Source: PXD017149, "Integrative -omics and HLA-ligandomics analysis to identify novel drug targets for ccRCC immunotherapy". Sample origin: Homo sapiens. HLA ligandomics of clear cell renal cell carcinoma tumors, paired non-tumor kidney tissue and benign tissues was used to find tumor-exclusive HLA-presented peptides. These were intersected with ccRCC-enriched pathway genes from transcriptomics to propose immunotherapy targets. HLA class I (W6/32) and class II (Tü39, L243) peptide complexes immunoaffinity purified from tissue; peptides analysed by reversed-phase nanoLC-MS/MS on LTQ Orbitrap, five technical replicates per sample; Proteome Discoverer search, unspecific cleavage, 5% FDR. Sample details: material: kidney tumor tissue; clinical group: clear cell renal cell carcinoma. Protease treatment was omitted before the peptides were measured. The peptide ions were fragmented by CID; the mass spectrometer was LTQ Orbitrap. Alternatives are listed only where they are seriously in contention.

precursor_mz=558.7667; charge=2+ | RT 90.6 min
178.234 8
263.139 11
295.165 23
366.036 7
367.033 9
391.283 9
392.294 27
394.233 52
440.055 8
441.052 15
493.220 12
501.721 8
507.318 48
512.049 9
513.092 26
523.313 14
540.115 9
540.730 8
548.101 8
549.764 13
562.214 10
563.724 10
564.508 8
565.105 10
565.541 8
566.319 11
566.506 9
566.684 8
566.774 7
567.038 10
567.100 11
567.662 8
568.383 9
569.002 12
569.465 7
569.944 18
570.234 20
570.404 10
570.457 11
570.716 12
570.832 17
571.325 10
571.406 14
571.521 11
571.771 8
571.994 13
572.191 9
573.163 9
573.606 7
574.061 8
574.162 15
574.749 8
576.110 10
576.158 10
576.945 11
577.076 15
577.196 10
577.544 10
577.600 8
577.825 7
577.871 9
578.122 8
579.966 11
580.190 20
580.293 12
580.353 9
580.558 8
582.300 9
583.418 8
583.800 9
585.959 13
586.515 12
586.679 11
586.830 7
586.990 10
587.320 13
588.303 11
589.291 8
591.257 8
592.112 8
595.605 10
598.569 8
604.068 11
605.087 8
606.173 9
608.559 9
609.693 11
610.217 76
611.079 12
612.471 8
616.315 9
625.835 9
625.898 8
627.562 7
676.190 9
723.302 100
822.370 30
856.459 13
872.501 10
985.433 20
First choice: AEDYMIVYL, probability 90%
Molecular formula: C52H77N9O16S; Precursor mass error: -1.8 ppm; Share of listed intensity explained: 27%; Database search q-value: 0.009; Stretches of unproven order: A1-M5
Ions assigned: 723.302 (b6) | 610.217 (b5) | 394.233 (y3) | 507.318 (y4) | 822.370 (b7) | 295.165 (y2) | 985.433 (b8) | 549.764 (parent-H2O++)